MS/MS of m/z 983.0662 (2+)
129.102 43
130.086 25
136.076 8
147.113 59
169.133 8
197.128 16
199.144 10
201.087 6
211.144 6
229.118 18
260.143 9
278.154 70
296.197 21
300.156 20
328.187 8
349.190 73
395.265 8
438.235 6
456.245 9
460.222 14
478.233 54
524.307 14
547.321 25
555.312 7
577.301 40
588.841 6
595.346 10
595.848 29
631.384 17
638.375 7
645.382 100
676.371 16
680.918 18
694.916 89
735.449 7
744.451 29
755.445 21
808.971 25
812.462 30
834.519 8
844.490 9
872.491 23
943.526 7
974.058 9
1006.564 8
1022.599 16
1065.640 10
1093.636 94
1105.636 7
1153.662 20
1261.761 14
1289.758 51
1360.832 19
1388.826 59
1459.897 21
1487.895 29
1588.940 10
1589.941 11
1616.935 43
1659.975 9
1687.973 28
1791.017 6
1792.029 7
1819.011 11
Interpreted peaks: 147.11 = y1 +K, 278.15 = y2 +M, 349.19 = y3 +A, 478.23 = y4 +E, 577.30 = y5 +V, 676.37 = y6 +V, 872.49 = y8 +PV, 943.53 = y9 +A, 1153.66 = y11 +PL, 755.45 = y14++ +VTR, 456.25 = b5, 555.31 = b6 +V, 812.46 = b8 +TR, 1022.60 = b10 +PL, 1093.64 = b11 +A, 547.32 = b11++, 595.85 = b12++ +P, 1289.76 = b13 +V, 645.38 = b13++, 1388.83 = b14 +V, 694.92 = b14++, 1487.90 = b15 +V, 744.45 = b15++, 1616.94 = b16 +E, 808.97 = b16++, 1687.97 = b17 +A, 844.49 = b17++, 1819.01 = b18 +M, 129.10 = y1-H2O, 130.09 = y1-NH3, 260.14 = y2-H2O, 460.22 = y4-H2O, 438.24 = b5-H2O, 735.45 = b15-H2O++, 1065.64 = a11, 1261.76 = a13, 1360.83 = a14, 1459.90 = a15, 1588.94 = a16, 1659.98 = a17, 1791.02 = a18, 974.06 = precursor-H2O++, 169.13 = internal PV-CO, 197.13 = internal PV, 199.14 = internal VV, 201.09 = internal EA, 211.14 = internal PL, 229.12 = internal VE, 296.20 = internal PVV, 300.16 = internal VEA, 328.19 = internal VVE, 395.27 = internal PVVV, 524.31 = internal PVVVE, 595.35 = internal PVVVEA, 1589.94 = a16 iso1, 1792.03 = a18 iso1
Likeliest peptide: LGIGDVTRPLAPVVVEAMK
Chance of being right: 0.99
PTMs: none
Elemental formula: C88H153N23O25S
Mass error: +2.5 ppm
Backbone bonds with an ion: 12 of 18
Neutral mass: 1964.118 Da

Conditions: The digestion used trypsin. Instrument: Orbitrap Exploris 480 (fragmentation by HCD).